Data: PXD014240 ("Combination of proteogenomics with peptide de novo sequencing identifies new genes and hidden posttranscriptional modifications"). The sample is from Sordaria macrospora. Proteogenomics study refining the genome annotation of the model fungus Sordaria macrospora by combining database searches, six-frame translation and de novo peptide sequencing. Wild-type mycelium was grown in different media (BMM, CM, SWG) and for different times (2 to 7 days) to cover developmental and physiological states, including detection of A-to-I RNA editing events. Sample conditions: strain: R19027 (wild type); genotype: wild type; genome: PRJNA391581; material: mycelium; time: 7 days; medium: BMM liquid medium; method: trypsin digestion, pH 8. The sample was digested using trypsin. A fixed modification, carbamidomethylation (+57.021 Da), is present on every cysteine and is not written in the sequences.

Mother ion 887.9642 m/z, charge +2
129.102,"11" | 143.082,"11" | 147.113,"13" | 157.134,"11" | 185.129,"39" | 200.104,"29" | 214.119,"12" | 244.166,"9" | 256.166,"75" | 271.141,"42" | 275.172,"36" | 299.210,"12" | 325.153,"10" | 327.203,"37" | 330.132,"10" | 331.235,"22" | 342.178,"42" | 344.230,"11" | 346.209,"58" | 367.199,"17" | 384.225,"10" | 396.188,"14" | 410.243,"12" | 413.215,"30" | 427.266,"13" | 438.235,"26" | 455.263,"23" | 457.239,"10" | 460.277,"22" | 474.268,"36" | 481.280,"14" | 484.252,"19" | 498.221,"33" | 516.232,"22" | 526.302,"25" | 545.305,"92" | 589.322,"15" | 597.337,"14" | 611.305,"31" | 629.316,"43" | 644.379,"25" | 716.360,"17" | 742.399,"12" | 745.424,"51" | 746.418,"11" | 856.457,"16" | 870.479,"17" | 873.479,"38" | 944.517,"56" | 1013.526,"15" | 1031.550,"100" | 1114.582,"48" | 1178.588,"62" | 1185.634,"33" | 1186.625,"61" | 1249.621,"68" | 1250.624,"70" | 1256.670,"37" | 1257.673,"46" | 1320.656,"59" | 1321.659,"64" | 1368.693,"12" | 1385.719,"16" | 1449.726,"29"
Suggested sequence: IAAAQAAM[+15.9949]SAQTVAQAGAK
Confidence: 99%
Modifications: oxidation on M8
Explained intensity: 67%
Cleavages seen: 16 of 18
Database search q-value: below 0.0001
From protein: Arf-GAP domain-containing protein (SMACR_04786, A0A8S9A0T4)
Residues: 280-298
Organism: Sordaria macrospora
Residues whose order the peaks leave open: I1-A2, G17-A18
Fragment matches: 129.102 is y1-18 | 143.082 is AA internal | 147.113 is y1 | 157.134 is a2 | 185.129 is b2 | 200.104 is AQ internal | 214.119 is AAA internal | 256.166 is b3 | 271.141 is AAQ internal | 275.172 is y3 | 299.210 is a4 | 327.203 is b4 | 342.178 is AAAQ internal | 346.209 is y4 | 427.266 is a5 | 438.235 is b5-17 | 455.263 is b5 | 457.239 is y5-17 | 474.268 is y5 | 526.302 is b6 | 545.305 is y6 | 597.337 is b7 | 644.379 is y7 | 745.424 is y8 | 856.457 is y9-17 | 873.479 is y9 | 944.517 is y10 | 1031.550 is y11 | 1114.582 is y12-64 | 1178.588 is y12 | 1249.621 is y13 | 1250.624 is y13 13C | 1320.656 is y14 | 1321.659 is y14 13C